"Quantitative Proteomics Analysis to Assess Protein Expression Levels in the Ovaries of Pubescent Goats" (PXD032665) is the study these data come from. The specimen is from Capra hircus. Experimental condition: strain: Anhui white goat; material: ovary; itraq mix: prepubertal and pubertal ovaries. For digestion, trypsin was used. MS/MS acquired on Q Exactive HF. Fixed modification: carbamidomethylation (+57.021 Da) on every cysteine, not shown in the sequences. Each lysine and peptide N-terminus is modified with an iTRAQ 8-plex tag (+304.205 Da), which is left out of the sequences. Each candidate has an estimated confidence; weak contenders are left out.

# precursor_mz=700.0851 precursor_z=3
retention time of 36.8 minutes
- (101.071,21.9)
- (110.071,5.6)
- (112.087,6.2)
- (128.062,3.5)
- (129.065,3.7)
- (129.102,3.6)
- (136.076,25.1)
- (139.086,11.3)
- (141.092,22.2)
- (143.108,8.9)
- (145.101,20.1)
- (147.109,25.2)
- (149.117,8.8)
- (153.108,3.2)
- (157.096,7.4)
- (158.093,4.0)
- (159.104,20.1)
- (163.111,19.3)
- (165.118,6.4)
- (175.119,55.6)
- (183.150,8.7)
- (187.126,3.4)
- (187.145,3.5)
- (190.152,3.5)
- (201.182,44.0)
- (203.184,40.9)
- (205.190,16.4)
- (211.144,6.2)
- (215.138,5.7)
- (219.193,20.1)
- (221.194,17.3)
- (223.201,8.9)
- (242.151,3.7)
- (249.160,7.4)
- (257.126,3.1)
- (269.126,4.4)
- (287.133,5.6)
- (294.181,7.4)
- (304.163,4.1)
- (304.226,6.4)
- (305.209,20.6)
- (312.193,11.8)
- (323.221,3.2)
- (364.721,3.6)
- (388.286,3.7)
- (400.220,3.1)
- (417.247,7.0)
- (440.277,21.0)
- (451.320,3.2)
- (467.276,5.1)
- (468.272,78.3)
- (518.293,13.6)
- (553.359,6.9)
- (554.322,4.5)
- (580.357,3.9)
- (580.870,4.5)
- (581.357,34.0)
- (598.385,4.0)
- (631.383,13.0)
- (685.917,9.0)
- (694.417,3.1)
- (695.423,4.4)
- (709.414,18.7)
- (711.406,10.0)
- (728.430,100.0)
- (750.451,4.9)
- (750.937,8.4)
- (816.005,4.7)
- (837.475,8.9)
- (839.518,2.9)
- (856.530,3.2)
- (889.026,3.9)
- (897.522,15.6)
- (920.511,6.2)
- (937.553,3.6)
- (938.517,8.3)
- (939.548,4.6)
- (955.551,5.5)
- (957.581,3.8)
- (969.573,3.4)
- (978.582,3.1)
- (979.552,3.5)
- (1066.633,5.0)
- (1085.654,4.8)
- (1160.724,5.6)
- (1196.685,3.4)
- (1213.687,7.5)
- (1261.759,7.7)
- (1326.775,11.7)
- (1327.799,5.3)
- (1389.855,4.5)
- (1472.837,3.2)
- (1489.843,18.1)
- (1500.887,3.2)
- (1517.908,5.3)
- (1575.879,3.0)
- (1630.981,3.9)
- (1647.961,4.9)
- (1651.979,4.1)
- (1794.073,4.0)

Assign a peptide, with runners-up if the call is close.
YIQQTKPLTLER
Probability correct: 0.99

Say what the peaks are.
- 175.12: y1
- 304.16: y2
- 417.25: y3
- 518.29: y4
- 631.38: y5
- 728.43: y6
- 364.72: y6^2
- 1160.72: y7
- 580.87: y7^2
- 1261.76: y8
- 1389.86: y9
- 695.42: y9^2
- 1517.91: y10
- 1630.98: y11
- 816.01: y11^2
- 468.27: b1
- 581.36: b2
- 709.41: b3
- 837.48: b4
- 938.52: b5
- 685.92: b6^2
- 158.09: y1-17
- 287.13: y2-17
- 400.22: y3-17
- 711.41: y6-17
- 1500.89: y10-17
- 750.45: y10-18^2
- 750.94: y10-17^2
- 920.51: b5-18
- 440.28: a1
- 553.36: a2
- 694.42: p-17^3
- 183.15: internal PL-28
- 187.15: internal LT-28
- 211.14: internal PL
- 215.14: internal LT
- 242.15: internal IQ
- 257.13: internal QQ
- 294.18: internal PLT-18
- 312.19: internal PLT
- 554.32: internal PLTLE
- 101.07: Imm-Q
- 112.09: Imm-R-17
- 136.08: Imm-Y

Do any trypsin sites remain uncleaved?
There are none.